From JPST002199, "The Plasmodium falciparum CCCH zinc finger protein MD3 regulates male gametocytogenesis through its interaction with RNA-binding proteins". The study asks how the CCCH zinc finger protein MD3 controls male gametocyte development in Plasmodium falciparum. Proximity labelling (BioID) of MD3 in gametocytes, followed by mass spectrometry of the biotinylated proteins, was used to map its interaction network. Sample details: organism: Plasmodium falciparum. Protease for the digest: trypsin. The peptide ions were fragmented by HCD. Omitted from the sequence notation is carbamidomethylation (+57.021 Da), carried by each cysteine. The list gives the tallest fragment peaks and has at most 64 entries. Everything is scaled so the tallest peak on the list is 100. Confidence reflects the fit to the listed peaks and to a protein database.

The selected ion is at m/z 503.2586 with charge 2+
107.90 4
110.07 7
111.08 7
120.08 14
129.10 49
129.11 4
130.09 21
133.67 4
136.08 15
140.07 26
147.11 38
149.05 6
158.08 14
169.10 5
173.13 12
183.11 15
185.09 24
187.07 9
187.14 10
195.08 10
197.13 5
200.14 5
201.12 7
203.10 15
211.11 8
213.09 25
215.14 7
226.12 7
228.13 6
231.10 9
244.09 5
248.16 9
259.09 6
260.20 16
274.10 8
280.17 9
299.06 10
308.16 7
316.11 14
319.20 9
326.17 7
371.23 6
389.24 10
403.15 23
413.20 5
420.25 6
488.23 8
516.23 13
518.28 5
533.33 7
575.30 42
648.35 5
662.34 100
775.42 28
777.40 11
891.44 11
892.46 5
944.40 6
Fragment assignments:
* 129.10 = y1-H2O
* 130.09 = y1-NH3
* 147.11 = y1
* 173.13 = int LS-CO
* 183.11 = int LS-H2O
* 187.07 = int GE
* 187.14 = int TL-CO
* 197.13 = int TL-H2O
* 201.12 = int LS
* 203.10 = a2
* 213.09 = b2-H2O
* 215.14 = int TL
* 231.10 = b2
* 259.09 = int EE
* 260.20 = y2
* 274.10 = int SGE
* 316.11 = int GEE
* 326.17 = b3-H2O
* 371.23 = y3-H2O
* 389.24 = y3
* 403.15 = int SGEE
* 413.20 = b4-H2O
* 488.23 = b5
* 518.28 = y4
* 575.30 = y5
* 662.34 = y6
* 775.42 = y7
Candidate peptides:
1) ETLSGEEIK | confident
Molecular formula: C42H72N10O18; Precursor mass error: +0.0 ppm; Intensity explained: 64%; Bond coverage: 7 of 8; Precursor neutral mass: 1004.503 Da; Order not shown by the fragments: E1-T2
Probable co-eluting peptide: LNEDLTATK (2+, m/z 502.77): b2 228.13, y2 248.16, y3 319.20, y4 420.25, y5 533.33, y7 777.40, y8 891.44